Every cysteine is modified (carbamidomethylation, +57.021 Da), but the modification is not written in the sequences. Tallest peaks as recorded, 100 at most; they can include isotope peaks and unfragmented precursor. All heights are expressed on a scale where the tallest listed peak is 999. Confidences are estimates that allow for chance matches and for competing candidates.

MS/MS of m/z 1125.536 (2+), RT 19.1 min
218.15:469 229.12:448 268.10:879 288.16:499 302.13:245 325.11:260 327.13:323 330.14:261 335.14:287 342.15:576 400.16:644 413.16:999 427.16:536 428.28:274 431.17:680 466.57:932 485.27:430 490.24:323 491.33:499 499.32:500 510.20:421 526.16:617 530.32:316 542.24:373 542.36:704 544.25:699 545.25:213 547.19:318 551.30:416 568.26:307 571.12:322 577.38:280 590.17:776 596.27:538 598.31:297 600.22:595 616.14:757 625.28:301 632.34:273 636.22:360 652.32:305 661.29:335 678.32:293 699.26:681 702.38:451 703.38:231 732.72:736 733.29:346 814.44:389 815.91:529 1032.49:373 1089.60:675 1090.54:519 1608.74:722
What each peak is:
y(2)+ +AK: 218.15
y(4)+ +PL: 428.28
y(5)+ +A: 499.32
b(4)+: 431.17
b(5)+ +I: 544.25
b(4)-H2O+: 413.16
a(3)+: 288.16
b(5)+ M+1: 545.25
Rank 1: SDIDIVSNASCTTNCLAPLAK, probability 90%
Mods: only the fixed ones
Theoretical neutral mass: 2249.0668 Da
Intensity explained: 17%
Bond coverage: 5 of 20

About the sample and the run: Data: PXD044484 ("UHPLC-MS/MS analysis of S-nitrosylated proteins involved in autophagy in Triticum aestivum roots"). This one is from Triticum aestivum. Conditions of this sample: strain: Kazanskaya Yubileinaya; material: root tips; extract: water-soluble proteins, in-gel trypsin digest of excised gel band. For digestion, trypsin was used. The spectra were recorded on timsTOF Pro 2.